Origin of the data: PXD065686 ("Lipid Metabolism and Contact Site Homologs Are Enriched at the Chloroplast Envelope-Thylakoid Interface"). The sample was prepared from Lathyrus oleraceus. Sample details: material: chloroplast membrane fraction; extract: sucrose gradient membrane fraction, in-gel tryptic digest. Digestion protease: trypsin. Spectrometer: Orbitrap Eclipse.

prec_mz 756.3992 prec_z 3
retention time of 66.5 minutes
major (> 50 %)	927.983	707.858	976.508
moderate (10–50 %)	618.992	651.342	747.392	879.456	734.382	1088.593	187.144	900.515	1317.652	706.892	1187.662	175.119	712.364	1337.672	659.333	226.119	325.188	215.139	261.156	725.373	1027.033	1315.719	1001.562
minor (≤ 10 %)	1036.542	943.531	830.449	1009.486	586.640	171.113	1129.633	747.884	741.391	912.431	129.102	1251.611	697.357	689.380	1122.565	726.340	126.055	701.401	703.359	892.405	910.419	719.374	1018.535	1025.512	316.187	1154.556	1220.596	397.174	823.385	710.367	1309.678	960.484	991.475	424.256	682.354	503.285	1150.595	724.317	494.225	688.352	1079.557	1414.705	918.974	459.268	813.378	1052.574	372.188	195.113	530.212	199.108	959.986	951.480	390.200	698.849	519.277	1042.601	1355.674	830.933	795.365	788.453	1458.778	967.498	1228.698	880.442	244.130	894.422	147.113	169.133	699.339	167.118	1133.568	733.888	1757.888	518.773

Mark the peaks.
927.983 -> y17++; 976.508 -> y18++; 651.342 -> y18+++; 879.456 -> y16++; 187.144 -> a2; 175.119 -> y1; 215.139 -> b2; 1027.033 -> y19++; 943.531 -> y8; 830.449 -> y7; 1129.633 -> y10; 701.401 -> y6; 1018.535 -> b19++; 316.187 -> b3; 397.174 -> int. PPSD; 494.225 -> int. PPPSD; 918.974 -> y17-H2O++; 459.268 -> y4; 372.188 -> int. ENK; 530.212 -> int. PSDTE; 1042.601 -> y9; 830.933 -> y15++; 967.498 -> y18-H2O++; 1228.698 -> y11

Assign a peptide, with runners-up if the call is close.
TITPPPSDTEVSVLENKNLGR
Reliability: confident, 99%
Further peaks fit a co-eluting peptide: VPQVSTPTLVEVSR [z=2] - 325.188 -> b3; 424.256 -> b4; 900.515 -> y8; 1001.562 -> y9; 1088.593 -> y10; 1187.662 -> y11; 1315.719 -> y12